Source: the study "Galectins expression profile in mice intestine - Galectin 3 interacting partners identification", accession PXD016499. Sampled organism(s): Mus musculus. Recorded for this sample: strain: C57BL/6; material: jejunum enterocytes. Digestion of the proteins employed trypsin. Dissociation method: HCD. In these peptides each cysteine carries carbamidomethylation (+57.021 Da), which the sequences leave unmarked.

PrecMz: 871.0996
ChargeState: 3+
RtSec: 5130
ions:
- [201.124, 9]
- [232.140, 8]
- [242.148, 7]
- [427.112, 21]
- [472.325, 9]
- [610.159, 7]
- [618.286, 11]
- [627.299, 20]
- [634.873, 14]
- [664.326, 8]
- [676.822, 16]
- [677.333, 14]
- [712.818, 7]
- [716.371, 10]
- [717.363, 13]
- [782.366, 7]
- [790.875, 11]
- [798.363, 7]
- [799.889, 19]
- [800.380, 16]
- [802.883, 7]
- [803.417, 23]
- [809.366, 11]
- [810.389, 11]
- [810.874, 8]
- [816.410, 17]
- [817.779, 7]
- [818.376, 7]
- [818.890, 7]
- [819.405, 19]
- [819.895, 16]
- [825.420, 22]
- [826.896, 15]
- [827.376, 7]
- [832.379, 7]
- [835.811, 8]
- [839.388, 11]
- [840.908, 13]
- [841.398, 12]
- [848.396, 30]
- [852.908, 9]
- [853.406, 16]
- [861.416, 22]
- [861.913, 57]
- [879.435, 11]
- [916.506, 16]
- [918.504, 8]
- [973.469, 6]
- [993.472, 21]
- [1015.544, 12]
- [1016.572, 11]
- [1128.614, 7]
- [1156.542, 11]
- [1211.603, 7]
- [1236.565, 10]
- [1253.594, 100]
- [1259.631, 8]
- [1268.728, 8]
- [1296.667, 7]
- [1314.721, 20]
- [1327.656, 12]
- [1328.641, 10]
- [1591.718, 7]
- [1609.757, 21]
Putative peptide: SISGPLSPAYTGQVPYNYNQLEGR (0.90)
Elemental formula: C116H175N31O38; Backbone bonds with an ion: 9 of 23; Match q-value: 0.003; Observed mass: 2610.277 Da; Termini: one end was not made by the enzyme
Fragment matches: y(2) = 232.140; y(6) = 716.371; y(7) = 879.435; y(8) = 993.472; y(9) = 1156.542; y(10) = 1253.594; y(10)++ = 627.299; y(11)++ = 676.822; y(14)++ = 819.895; b(2) = 201.124; b(13) = 1259.631; y(7)-H2O = 861.416; y(10)-NH3 = 1236.565; y(10)-H2O++ = 618.286